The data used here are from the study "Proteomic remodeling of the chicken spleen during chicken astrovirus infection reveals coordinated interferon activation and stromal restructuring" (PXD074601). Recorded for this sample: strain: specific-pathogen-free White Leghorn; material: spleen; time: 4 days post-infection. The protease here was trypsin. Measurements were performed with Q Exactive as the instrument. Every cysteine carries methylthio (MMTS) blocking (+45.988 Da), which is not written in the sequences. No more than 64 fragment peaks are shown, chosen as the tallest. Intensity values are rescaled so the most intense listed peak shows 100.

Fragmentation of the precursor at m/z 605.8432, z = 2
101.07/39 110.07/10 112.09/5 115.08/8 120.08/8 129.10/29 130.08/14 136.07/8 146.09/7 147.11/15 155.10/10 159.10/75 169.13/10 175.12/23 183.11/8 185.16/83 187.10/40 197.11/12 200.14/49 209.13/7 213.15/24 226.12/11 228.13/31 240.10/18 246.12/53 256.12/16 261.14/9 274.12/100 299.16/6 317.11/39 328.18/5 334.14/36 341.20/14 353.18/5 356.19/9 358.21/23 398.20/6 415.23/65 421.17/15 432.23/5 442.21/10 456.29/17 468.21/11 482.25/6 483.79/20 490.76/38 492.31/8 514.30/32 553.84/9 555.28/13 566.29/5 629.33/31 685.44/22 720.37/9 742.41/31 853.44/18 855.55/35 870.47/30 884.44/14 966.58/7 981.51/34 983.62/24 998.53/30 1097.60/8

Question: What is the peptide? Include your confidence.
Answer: IVQQLDVGPNK [0.99]

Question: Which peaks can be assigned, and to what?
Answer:
y1: 147.11
y3: 358.21
y4: 415.23
y5: 514.30
y6: 629.33
y7: 742.41
y8: 870.47
y9: 998.53
y10: 1097.60
y4-NH3: 398.20
y8-NH3: 853.44
y9-H2O^2+: 490.76
a2: 185.16
int LDV: 328.18
int VQQ: 356.19
imm Q: 101.07

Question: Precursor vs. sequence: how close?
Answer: The deviation from the calculated m/z of 605.8431 is +0.1 ppm.

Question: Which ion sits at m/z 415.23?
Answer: Ion y4 is the peak at m/z 415.23: the last 4 residues (GPNK), charge 1+.